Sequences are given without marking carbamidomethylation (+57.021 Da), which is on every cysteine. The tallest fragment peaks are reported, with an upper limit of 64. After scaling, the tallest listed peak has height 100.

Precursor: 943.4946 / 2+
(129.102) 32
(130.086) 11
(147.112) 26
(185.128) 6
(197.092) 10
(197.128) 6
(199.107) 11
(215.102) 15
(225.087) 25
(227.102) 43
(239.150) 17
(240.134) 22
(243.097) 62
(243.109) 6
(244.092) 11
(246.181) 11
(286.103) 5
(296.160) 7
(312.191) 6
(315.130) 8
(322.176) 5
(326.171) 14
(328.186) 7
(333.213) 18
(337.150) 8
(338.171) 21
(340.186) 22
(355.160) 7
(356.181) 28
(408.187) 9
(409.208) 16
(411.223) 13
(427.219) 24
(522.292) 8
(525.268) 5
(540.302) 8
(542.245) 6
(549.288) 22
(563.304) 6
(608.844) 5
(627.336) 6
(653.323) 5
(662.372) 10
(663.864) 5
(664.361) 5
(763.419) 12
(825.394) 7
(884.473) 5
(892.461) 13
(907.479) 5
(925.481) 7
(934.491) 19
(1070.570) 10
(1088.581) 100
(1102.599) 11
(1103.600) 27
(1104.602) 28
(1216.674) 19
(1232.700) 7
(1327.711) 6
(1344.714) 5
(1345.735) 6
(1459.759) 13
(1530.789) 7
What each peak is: 147.112 (y(1) +K) | 246.181 (y(2) +V) | 333.213 (y(3) +S) | 549.288 (y(5) +SE) | 662.372 (y(6) +I) | 763.419 (y(7) +T) | 892.461 (y(8) +E) | 1088.581 (y(10) +PV) | 1216.674 (y(11) +K) | 608.844 (y(11)++) | 244.092 (b(2) +(carb)-EA) | 129.102 (y(1)-H2O) | 130.086 (y(1)-NH3) | 1070.570 (y(10)-H2O) | 1327.711 (y(12)-NH3) | 663.864 (y(12)-H2O++) | 664.361 (y(12)-NH3++) | 934.491 (parent-H2O++) | 326.171 (int. PVE) | 427.219 (int. PVET) | 540.302 (int. PVETI) | 627.336 (int. PVETIS)
Candidate sequences:
- (carb)-EALANQKPVETISESVK, 85%
Mods: carbamylation on the N-terminus
Molecular formula: C80H136N22O30
Mass error: -2.5 ppm
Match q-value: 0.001
Stretches of unproven order: E1-A2, L3-Q6, P8-V9, S13-E14

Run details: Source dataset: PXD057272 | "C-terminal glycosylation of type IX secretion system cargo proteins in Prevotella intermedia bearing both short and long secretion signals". The sample originates from Prevotella intermedia ATCC 25611 = DSM 20706. Sample conditions: strain: ATCC 25611; medium: brain-heart infusion and tryptic soy broth with hemin, vitamin K and cysteine; time: 24 h growth. The digest was prepared with trypsin. Acquisition instrument: Orbitrap Fusion Lumos.